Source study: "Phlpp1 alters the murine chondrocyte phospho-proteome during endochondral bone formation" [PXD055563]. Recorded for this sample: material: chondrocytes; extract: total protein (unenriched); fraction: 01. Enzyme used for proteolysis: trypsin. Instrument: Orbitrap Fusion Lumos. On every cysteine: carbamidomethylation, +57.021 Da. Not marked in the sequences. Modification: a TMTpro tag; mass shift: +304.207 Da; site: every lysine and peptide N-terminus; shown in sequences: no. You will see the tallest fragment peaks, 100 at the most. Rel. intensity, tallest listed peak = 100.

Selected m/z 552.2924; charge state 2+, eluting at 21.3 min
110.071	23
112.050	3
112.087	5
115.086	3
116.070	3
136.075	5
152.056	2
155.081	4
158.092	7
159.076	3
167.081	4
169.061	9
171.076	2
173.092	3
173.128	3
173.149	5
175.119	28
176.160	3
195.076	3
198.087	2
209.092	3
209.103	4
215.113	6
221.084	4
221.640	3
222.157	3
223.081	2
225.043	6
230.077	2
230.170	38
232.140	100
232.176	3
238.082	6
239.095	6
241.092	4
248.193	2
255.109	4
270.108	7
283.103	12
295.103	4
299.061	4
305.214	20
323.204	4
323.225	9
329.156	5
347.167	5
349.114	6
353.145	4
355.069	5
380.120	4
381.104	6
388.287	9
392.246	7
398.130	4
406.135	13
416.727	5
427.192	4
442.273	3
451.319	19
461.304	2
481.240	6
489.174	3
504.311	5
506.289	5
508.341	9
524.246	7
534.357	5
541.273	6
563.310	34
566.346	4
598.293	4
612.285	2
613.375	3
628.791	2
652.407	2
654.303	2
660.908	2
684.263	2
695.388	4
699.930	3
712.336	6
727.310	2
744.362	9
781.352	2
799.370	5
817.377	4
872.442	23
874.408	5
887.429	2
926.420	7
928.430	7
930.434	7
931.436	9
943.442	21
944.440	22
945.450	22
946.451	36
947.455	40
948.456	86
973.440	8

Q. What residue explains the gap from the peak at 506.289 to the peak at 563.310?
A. The spacing comes out at 57.021. That corresponds to glycine (G), residue mass 57.021.

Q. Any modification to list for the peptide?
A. Yes; deamidation on N7.

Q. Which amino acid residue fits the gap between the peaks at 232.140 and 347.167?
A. gap=115.027; residue=asparagine (N) with deamidation; residue mass=115.027

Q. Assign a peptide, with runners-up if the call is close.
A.
- SGGGPPN(+0.98)GR (99%)

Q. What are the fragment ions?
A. y1 (175.12) | y2 (232.14) | y3 (347.17) | y5 (541.27) | y6 (598.29) | y8 (712.34) | b1 (392.25) | b3 (506.29) | b4 (563.31) | b7 (872.44) | y1-NH3 (158.09) | y2-NH3 (215.11) | y3-H2O (329.16) | y4-NH3 (427.19) | y5-NH3 (524.25) | int PN(+0.98)G (270.11) | immonium R-NH3 (112.09) | intact tag (305.21)

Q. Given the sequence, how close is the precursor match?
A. Since the calculated m/z is 552.2919, the error works out to +1.0 ppm.

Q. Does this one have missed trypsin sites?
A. None were missed.